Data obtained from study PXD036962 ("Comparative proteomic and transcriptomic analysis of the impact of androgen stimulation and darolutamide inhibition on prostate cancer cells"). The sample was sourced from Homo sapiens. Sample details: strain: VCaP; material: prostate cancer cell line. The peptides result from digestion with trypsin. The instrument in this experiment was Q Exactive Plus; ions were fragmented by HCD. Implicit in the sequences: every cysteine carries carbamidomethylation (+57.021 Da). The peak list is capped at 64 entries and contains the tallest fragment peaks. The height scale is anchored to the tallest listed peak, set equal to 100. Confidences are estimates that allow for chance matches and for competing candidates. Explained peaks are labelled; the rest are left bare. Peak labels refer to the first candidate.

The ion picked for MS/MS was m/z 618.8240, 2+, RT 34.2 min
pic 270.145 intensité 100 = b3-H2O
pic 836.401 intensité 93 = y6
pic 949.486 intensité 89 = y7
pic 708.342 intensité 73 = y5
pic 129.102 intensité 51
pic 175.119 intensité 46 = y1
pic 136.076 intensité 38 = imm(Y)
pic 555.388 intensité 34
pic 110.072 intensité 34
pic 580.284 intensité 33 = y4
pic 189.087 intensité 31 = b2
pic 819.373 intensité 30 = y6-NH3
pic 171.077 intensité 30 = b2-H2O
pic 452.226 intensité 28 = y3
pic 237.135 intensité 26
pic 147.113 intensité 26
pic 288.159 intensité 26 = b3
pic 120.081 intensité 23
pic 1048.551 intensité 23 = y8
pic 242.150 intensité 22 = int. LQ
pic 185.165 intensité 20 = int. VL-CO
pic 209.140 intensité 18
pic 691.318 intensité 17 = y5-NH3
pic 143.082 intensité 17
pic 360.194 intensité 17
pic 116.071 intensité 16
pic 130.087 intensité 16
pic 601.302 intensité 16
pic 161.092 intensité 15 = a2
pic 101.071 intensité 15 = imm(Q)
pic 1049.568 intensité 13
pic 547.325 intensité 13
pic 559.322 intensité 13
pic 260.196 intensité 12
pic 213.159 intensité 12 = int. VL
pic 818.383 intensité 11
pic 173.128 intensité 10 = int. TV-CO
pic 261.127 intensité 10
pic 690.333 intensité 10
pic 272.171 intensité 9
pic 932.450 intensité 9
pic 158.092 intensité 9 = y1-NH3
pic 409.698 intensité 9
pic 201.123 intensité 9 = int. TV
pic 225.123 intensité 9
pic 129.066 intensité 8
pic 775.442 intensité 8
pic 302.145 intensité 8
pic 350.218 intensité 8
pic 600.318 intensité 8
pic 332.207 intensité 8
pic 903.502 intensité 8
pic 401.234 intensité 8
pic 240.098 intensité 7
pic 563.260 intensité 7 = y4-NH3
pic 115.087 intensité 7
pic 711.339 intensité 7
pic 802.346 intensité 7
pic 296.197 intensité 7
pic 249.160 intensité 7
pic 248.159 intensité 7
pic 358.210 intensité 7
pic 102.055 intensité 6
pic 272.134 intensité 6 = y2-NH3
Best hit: STVLQQQYNR, 99%
Precursor error: +6.1 ppm; Share of listed intensity explained: 59%; Protein match: Talin-1 (TLN1, Q9Y490); Residues: 429-438; Organism: Homo sapiens; Neutral mass: 1235.633 Da; Stretches of unproven order: S1-T2, Y8-N9